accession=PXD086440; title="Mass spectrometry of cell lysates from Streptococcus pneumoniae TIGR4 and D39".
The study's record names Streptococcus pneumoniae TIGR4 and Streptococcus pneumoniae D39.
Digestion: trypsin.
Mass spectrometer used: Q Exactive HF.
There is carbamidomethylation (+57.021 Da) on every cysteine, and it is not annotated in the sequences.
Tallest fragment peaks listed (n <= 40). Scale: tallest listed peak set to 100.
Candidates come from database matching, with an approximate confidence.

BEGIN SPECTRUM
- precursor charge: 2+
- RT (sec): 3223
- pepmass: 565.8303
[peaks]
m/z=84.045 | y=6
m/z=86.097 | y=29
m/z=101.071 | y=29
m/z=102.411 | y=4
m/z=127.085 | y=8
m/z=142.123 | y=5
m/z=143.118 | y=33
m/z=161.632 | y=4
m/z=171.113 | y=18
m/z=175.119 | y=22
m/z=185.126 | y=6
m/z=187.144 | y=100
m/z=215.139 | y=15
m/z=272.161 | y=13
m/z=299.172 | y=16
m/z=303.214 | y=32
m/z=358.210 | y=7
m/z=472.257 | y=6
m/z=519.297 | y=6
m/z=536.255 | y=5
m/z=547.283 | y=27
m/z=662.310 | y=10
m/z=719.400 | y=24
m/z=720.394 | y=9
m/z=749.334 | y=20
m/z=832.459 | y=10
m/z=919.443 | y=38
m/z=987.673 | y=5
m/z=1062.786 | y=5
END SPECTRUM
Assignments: 175.119 (y1); 303.214 (y2); 719.400 (y6); 171.113 (b2); 299.172 (b3); 143.118 (a2); 84.045 (Imm-Q-17); 86.097 (Imm-L/I); 101.071 (Imm-Q)
Sequences that fit:
#1 GLQISITDKR (99%)
Monoisotopic mass: 1129.6455 Da
Precursor error: +0.5 ppm
Explained intensity: 41%
Bond coverage: 5 of 9
Taxon: Streptococcus pneumoniae
Observed mass: 1129.646 Da
Residues whose order the peaks leave open: G1-L2, S5-D8